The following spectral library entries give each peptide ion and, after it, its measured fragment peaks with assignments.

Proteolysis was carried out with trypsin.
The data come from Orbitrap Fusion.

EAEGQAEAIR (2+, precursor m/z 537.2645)
102.055   15 "a1"
129.066   4
129.102   8
130.050   6
130.086   2
143.081   2
145.097   5
147.112   4
155.081   19
159.076   2 "int(EG-CO)"
161.092   3
169.060   6 "int(EG-H2O)"
171.076   3
173.092   24 "a2"
173.426   4
175.119   25 "y1"
183.076   28 "b2-H2O"
186.087   10 "int(GQ)"
187.071   13 "int(EG)"
189.087   2
198.087   5
201.087   19 "b2"
204.098   2
266.149   4
272.125   2 "int(AEA)"
283.176   7
284.124   6
288.203   13 "y2"
294.144   3
297.119   21 "int(EGQ-H2O)"
300.119   3
301.187   2
311.172   7
312.119   20 "b3-H2O"
315.130   7 "int(EGQ)"
323.135   7
330.129   4 "b3"
335.188   5 "y6-H2O²⁺"
344.193   2 "y6²⁺"
351.130   3
359.240   38 "y3"
364.191   4 "y7-NH3²⁺"
368.157   5
369.141   11 "b4-H2O"
386.167   12 "int(AEGQ)"
387.162   2
393.211   2
413.214   2
437.224   2 "y8²⁺"
448.252   4
458.765   3
470.272   4 "y4-H2O"
476.266   9
479.190   3
480.174   3
483.267   19
483.750   5
484.780   25
488.282   38 "y4"
497.199   10 "b5-H2O"
502.280   5
515.212   2 "b5"
519.264   3
528.254   2 "p-H2O²⁺"
528.772   2
529.284   2
541.313   2 "y5-H2O"
542.298   2 "y5-NH3"
547.280   2
550.223   1
551.217   3
559.319   100 "y5"
568.235   10 "b6-H2O"
582.333   2
631.804   2
658.266   1
658.387   19
661.305   2
669.365   6 "y6-H2O"
670.357   6 "y6-NH3"
671.350   2
687.377   15 "y6"
697.280   2 "b7-H2O"
709.358   3
718.319   4
718.818   5
727.373   12 "y7-NH3"
744.398   57 "y7"
746.413   5
756.396   8
771.470   2
775.409   1
838.405   2
851.454   3
855.425   3 "y8-H2O"
856.421   3 "y8-NH3"
873.440   30 "y8"
885.441   5
895.496   10
916.521   2
Est. probability: 99%

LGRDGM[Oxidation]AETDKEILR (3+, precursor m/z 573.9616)
147.112   14
159.076   10
171.111   7 "b2"
173.452   25
175.118   35 "y1"
177.754   6
179.406   6
187.143   12
197.128   11
198.087   9
215.138   8
217.132   17
246.153   7
249.948   7
251.148   8
284.122   11
288.202   12 "y2"
329.715   9 "y5²⁺"
345.174   11
345.221   8
370.212   9
401.288   8 "y3"
434.735   15
441.223   9
442.240   12 "b4"
468.889   47
474.891   49
482.557   12
488.960   10
518.243   24
518.756   10
520.783   10
521.276   15
521.786   12
523.917   15
526.758   11
530.327   19 "y4"
531.859   9
538.279   13
538.935   10
540.286   18
547.278   8
552.629   100 "p-CH4SO³⁺"
552.757   34
553.624   12
555.769   12
556.334   12
564.776   9
565.305   8
566.305   9
567.959   27 "p-H2O³⁺"
570.278   11
611.326   11
622.812   11
639.817   9 "y11²⁺"
654.304   30
658.426   11 "y5"
663.309   32
675.847   12
702.833   23
712.843   10
760.388   10
773.446   13 "y6"
874.500   12 "y7"
896.448   16
1297.551   9
Est. probability: 99%